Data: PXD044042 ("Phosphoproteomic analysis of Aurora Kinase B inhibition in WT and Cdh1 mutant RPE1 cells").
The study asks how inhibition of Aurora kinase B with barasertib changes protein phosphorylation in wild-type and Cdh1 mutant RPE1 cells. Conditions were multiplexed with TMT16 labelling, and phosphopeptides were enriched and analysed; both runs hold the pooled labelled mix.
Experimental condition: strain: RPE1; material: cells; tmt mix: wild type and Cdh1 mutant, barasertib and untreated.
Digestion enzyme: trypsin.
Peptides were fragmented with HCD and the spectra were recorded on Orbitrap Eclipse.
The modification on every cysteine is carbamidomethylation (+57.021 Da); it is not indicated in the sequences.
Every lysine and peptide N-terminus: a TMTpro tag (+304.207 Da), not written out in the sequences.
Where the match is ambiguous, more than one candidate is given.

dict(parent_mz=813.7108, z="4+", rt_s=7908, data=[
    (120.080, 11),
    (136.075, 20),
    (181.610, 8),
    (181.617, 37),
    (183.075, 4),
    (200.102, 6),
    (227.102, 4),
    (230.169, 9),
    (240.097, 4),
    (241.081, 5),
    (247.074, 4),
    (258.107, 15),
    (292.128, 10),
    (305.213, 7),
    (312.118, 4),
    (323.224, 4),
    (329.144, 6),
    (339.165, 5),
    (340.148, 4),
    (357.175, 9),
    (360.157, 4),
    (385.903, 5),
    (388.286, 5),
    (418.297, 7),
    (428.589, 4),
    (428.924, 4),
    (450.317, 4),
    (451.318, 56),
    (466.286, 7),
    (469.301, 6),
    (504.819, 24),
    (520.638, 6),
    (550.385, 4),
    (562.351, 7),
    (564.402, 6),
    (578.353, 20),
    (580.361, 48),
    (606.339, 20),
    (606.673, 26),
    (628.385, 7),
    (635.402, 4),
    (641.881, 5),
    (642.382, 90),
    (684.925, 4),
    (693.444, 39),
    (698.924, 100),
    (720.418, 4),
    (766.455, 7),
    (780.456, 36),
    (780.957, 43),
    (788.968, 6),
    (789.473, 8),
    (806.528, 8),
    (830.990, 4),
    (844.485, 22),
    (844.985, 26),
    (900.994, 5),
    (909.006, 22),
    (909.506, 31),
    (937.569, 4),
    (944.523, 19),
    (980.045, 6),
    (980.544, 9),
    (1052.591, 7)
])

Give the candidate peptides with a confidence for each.
KAEAFQLYQEAAQLDMLLEK - 0.99

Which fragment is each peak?
451.318 y1 +K
580.361 y2 +E
693.444 y3 +L
806.528 y4 +L
937.569 y5 +M
1052.591 y6 +D
469.301 b3²⁺ +KAE
504.819 b4²⁺ +A
578.353 b5²⁺ +F
642.382 b6²⁺ +Q
698.924 b7²⁺ +L
780.456 b8²⁺ +Y
844.485 b9²⁺ +Q
909.006 b10²⁺ +E
944.523 b11²⁺ +A
980.045 b12²⁺ +A
562.351 y2-H2O
200.102 int(AQ)
240.097 int(QE-H2O)
247.074 int(DM)
258.107 int(QE)
292.128 int(YQ)
329.144 int(QEA)
357.175 int(QLD)
360.157 int(LDM)
120.080 F immonium
136.075 Y immonium
305.213 tag ion
780.957 b8²⁺ isotope
844.985 b9²⁺ isotope
909.506 b10²⁺ isotope
980.544 b12²⁺ isotope

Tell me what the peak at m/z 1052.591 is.
m/z: 1052.591 | Ion: y6 | Description: the last 6 residues (DMLLEK), charge 1+

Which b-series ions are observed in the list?
b3, b4, b5, b6, b7, b8, b9, b10, b11 and b12.